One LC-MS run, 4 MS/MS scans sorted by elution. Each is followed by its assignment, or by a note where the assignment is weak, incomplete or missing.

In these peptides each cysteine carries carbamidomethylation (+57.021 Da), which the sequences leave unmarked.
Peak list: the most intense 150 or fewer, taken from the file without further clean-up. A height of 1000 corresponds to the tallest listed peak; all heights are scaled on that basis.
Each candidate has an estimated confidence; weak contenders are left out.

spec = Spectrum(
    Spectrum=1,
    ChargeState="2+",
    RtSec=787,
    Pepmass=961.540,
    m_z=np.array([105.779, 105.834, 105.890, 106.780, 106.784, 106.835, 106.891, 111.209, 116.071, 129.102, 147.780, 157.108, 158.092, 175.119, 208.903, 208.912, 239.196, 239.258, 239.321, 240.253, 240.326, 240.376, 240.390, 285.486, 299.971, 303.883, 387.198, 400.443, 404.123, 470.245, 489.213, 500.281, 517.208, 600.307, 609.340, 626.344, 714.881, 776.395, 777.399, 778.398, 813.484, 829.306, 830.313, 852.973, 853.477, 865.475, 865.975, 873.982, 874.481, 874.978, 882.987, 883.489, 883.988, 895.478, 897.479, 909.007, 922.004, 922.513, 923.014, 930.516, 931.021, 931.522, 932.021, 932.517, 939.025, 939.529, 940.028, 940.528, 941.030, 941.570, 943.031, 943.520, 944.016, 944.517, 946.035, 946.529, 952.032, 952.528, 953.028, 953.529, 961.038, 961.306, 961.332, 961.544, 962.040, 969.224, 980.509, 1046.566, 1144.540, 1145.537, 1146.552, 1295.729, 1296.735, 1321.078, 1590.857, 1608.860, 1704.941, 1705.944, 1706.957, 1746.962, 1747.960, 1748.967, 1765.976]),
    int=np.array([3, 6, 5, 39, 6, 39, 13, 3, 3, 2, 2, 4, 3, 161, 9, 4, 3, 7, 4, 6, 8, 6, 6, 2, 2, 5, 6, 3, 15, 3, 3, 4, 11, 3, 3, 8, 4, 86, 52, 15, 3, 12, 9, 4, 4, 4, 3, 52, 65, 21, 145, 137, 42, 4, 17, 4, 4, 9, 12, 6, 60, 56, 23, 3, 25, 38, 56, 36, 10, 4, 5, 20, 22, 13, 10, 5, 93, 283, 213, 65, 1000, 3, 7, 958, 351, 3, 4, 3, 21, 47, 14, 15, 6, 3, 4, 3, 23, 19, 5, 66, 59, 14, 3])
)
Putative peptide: RTEITIVKPQESAHRR picked at isotope +1 - very high
Modifications: none; Elemental formula: C81H141N29O25; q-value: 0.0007; Precursor neutral mass: 1921.065 Da (M+1 peak)
Peak assignments: 157.108 y1-H2O+, 158.092 y1-NH3+, 175.119 y1+, 387.198 b3+, 500.281 b4+, 626.344 y5+, 813.484 b7+, 865.475 b15-NH3++, 865.975 b15-NH3++ isotope, 873.982 b15++, 874.481 y15-NH3++, 874.978 y15-NH3++ isotope, 882.987 y15++, 883.489 y15++ isotope, 883.988 y15++ 2nd isotope, 941.570 b8+, 952.032 parent-H2O++, 952.528 parent-NH3++, 953.028 parent-NH3++ isotope, 953.529 parent-NH3++ 2nd isotope, 961.038 parent++, 961.544 parent++ isotope, 962.040 parent++ 2nd isotope, 980.509 y8+, 1295.729 b11+, 1296.735 b11+ isotope, 1590.857 b14+, 1746.962 b15+, 1747.960 b15+ isotope, 1748.967 b15+ 2nd isotope

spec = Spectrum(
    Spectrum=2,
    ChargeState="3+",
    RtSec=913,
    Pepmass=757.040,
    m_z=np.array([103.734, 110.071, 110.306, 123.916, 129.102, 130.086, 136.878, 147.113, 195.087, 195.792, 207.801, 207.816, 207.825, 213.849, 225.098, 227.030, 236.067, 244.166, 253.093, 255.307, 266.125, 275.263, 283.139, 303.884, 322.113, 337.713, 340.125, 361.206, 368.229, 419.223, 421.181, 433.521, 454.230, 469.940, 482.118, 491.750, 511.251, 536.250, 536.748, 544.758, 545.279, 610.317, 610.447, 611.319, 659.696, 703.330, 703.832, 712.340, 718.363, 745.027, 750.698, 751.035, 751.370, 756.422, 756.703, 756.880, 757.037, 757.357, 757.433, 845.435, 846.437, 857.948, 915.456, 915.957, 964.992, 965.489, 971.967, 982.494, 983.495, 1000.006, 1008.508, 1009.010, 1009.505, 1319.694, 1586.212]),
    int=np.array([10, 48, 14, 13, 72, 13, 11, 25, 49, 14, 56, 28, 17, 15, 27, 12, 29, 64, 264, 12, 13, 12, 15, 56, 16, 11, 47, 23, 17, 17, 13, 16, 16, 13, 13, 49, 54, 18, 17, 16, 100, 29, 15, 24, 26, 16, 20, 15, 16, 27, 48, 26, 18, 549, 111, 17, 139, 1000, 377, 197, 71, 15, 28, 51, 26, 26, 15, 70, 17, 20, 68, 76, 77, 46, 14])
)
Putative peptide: DHSVDSFKNQKHPESIQGSK picked at isotope +1 - high
Modifications: none; Elemental formula: C96H150N30O34; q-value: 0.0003; Precursor neutral mass: 2268.098 Da (M+1 peak)
Peak assignments: 110.071 imm. H, 129.102 y1-H2O+, 130.086 y1-NH3+, 147.113 y1+, 225.098 a2+, 253.093 b2+, 322.113 b3-H2O+, 340.125 b3+, 419.223 y4+, 421.181 b4-H2O+, 491.750 y9++, 703.330 b12-H2O++, 703.832 b12-H2O++ isotope, 712.340 b12++, 718.363 y19+++, 750.698 parent-H2O+++, 751.035 parent-H2O+++ isotope, 751.370 parent-H2O+++ 2nd isotope, 756.703 parent+++, 757.037 parent+++ isotope, 845.435 y8+, 846.437 y8+ isotope, 857.948 y15++, 915.456 y16++, 915.957 y16++ isotope, 964.992 y17++, 965.489 y17++ isotope, 982.494 y9+, 983.495 y9+ isotope, 1008.508 y18++, 1009.010 y18++ isotope, 1009.505 y18++ 2nd isotope

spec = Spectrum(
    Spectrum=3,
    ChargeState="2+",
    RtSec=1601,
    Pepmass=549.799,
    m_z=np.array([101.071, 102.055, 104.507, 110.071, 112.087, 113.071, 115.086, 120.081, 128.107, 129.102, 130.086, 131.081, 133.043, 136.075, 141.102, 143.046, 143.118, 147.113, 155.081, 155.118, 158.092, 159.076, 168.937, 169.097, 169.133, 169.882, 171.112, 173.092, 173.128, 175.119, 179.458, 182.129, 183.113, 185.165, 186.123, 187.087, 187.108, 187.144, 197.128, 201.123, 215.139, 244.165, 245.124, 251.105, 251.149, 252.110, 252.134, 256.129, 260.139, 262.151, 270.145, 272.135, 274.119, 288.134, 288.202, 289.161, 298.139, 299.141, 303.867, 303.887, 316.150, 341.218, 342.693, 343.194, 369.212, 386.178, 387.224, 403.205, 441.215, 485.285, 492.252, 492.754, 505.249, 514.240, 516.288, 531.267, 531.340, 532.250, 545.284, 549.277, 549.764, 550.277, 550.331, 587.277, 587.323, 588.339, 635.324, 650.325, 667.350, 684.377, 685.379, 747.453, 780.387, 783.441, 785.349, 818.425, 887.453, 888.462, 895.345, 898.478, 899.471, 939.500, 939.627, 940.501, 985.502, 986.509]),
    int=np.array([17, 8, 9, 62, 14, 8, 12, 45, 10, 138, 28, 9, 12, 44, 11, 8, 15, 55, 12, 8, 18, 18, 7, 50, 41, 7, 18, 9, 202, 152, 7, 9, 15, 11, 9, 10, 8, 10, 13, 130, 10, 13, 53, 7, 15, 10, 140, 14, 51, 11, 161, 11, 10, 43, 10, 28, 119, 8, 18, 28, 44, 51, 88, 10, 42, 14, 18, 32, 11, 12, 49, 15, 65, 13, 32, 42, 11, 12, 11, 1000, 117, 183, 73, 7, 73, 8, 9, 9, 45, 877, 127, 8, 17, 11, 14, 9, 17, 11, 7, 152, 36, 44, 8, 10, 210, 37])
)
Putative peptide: ISS(fo)VPAINNR - high
Modifications: formylation on S3; Elemental formula: C46H79N15O16; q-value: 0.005; Precursor neutral mass: 1097.583 Da
Peak assignments: 112.087 imm. R-NH3, 141.102 internal PA-CO, 158.092 y1-NH3+, 169.097 internal PA, 169.133 internal VP-CO, 173.128 a2+, 175.119 y1+, 183.113 b2-H2O+, 197.128 internal VP, 201.123 b2+, 272.135 y2-NH3+, 289.161 y2+, 298.139 b3-H2O+, 299.141 b3-H2O+ isotope, 316.150 b3+, 342.693 y6++, 343.194 y6++ isotope, 386.178 y3-NH3+, 403.205 y3+, 516.288 y4+, 587.323 y5+, 667.350 y6-NH3+, 684.377 y6+, 685.379 y6+ isotope, 783.441 y7+, 898.478 y8+, 985.502 y9+, 986.509 y9+ isotope

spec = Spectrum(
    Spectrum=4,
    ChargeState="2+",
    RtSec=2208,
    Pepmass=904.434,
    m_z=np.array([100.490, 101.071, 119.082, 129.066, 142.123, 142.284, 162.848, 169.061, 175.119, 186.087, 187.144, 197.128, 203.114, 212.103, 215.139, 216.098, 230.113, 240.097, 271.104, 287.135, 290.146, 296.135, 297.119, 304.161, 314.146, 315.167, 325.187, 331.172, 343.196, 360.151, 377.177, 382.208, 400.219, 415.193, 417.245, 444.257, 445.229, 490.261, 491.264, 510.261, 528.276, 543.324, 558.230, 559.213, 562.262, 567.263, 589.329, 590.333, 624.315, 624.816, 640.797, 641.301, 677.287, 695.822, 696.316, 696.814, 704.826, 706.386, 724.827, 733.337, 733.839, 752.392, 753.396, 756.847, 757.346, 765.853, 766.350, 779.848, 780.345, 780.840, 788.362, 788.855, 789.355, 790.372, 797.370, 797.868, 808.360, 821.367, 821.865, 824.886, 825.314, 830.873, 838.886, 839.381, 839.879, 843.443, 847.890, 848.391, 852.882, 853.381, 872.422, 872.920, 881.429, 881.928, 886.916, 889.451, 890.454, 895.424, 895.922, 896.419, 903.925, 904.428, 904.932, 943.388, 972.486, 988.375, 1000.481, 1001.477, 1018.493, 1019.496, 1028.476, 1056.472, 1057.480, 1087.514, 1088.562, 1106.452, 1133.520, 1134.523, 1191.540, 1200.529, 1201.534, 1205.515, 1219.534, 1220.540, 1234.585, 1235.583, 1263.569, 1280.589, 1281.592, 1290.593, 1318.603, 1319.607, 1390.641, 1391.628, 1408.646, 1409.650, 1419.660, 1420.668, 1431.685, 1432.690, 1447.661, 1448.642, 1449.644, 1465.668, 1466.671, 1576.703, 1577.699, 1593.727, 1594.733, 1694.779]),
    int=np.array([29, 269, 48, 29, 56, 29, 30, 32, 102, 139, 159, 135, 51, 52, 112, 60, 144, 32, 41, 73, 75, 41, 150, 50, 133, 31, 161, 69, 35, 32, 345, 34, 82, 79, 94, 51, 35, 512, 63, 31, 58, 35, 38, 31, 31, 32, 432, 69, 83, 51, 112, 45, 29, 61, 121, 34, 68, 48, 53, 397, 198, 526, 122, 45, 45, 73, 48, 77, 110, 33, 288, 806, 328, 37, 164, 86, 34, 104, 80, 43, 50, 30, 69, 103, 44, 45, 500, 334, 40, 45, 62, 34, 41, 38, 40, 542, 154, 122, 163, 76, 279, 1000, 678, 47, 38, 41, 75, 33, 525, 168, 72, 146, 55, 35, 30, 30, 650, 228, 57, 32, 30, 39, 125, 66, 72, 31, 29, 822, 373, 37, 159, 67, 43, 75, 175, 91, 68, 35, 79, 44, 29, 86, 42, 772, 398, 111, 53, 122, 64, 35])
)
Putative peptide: ITQGQFDEHYVLSS(fo)R - moderate; alternatively ITQGQFDEHYVLS(fo)SR - very low
Precursor neutral mass: 1806.853 Da
Peak assignments for the leading candidate: 101.071 imm. Q, 175.119 y1+, 186.087 internal QG, 187.144 a2+, 197.128 b2-H2O+, 212.103 internal TQ-H2O, 215.139 b2+, 230.113 internal TQ, 287.135 internal TQG, 290.146 y2+, 314.146 internal QGQ, 325.187 b3-H2O+, 343.196 b3+, 360.151 y3-NH3+, 377.177 y3+, 382.208 b4-H2O+, 400.219 b4+, 415.193 internal TQGQ, 445.229 y7++, 490.261 y4+, 491.264 y4+ isotope, 510.261 b5-H2O+, 528.276 b5+, 567.263 y9++, 589.329 y5+, 590.333 y5+ isotope, 640.797 y10++, 641.301 y10++ isotope, 695.822 y11-H2O++, 696.316 y11-NH3++, 696.814 y11-NH3++ isotope, 704.826 y11++, 724.827 y12-NH3++, 733.337 y12++, 733.839 y12++ isotope, 752.392 y6+, 753.396 y6+ isotope, 788.362 y13-H2O++, 788.855 y13-NH3++, 789.355 y13-NH3++ isotope, 790.372 b7+, 797.370 y13++, 797.868 y13++ isotope, 838.886 y14-H2O++, 839.381 y14-NH3++, 839.879 y14-NH3++ isotope, 847.890 y14++, 848.391 y14++ isotope, 872.422 y7-NH3+, 889.451 y7+, 890.454 y7+ isotope, 895.424 parent-H2O++, 895.922 parent-NH3++, 896.419 parent-NH3++ isotope, 904.428 parent++, 904.932 parent++ isotope, 1000.481 y8-H2O+, 1001.477 y8-H2O+ isotope, 1018.493 y8+, 1019.496 y8+ isotope, 1028.476 a9+, 1056.472 b9+, 1057.480 b9+ isotope, 1133.520 y9+, 1134.523 y9+ isotope, 1191.540 a10+, 1219.534 b10+, 1220.540 b10+ isotope, 1263.569 y10-NH3+, 1280.589 y10+, 1281.592 y10+ isotope, 1318.603 b11+, 1319.607 b11+ isotope, 1390.641 y11-H2O+, 1391.628 y11-NH3+, 1408.646 y11+, 1409.650 y11+ isotope, 1431.685 b12+, 1432.690 b12+ isotope, 1447.661 y12-H2O+, 1448.642 y12-NH3+, 1449.644 y12-NH3+ isotope, 1465.668 y12+, 1466.671 y12+ isotope, 1576.703 y13-NH3+, 1577.699 y13-NH3+ isotope, 1593.727 y13+, 1594.733 y13+ isotope, 1694.779 y14+

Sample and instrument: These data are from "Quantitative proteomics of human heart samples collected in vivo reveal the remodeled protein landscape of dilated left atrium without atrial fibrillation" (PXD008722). The sample material stems from Homo sapiens. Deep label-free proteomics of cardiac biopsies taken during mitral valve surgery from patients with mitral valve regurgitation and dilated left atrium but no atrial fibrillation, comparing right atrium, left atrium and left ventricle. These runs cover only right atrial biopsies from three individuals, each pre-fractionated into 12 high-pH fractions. Sample conditions: material: right atrium biopsy; clinical group: mitral valve regurgitation; fraction: 1. The enzyme used for digestion was trypsin. Fragmentation was carried out by HCD, with Q Exactive as the instrument.